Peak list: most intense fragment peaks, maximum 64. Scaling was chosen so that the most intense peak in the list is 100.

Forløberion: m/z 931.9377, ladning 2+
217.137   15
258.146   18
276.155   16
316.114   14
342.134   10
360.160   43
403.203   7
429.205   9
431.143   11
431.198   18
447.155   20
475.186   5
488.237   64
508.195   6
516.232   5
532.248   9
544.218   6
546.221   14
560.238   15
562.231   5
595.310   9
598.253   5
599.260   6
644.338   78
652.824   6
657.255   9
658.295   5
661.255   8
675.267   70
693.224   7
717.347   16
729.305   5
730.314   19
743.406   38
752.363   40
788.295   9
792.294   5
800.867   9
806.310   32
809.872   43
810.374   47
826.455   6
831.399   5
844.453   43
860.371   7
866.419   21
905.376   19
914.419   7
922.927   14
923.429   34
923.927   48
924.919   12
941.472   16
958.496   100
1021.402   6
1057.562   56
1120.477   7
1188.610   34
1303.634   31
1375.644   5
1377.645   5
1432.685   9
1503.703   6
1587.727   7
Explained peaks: 276.155: y2 +EK | 488.237: y4 +PD | 644.338: y5 +R | 743.406: y6 +V | 844.453: y7 +T | 958.496: y8 +N | 1057.562: y9 +V | 1188.610: y10 +M | 1303.634: y11 +D | 1432.685: y12 +E | 1503.703: y13 +A | 752.363: y13^2 | 809.872: y14^2 +D | 866.419: y15^2 +L | 360.160: b3 +MLD | 431.198: b4 +A | 560.238: b5 +E | 675.267: b6 +D | 806.310: b7 +M | 905.376: b8 +V | 1120.477: b10 +NT | 1375.644: b12 +VR | 1587.727: b14 +PD | 258.146: y2-H2O | 826.455: y7-H2O | 941.472: y8-NH3 | 800.867: y14-H2O^2 | 657.255: b6-H2O | 788.295: b7-H2O | 217.137: a2 | 403.203: a4 | 532.248: a5 | 922.927: precursor-H2O^2 | 923.429: precursor-NH3^2 | 316.114: int(DAE) | 431.143: int(DAED) | 447.155: int(AEDM) | 475.186: int(EDMV) | 810.374: y14^2 M+1 | 923.927: precursor-NH3^2 M+1
Candidate: MLDAEDMVNTVRPDEK [0.99]
Chemical formula: C76H127N21O29S2
Theoretical neutral mass: 1861.8550 Da
Precursor error: +3.1 ppm
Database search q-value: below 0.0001
Measured neutral mass: 1861.861 Da

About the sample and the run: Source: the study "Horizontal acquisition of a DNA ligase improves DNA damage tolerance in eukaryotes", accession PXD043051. Material from Adineta vaga was analysed. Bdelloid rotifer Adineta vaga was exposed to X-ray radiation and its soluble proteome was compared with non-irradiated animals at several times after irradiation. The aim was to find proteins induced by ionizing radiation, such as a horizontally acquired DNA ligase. The sample: material: whole animal soluble protein extract. Digestion protease: trypsin. Tandem mass spectra were obtained on timsTOF Pro.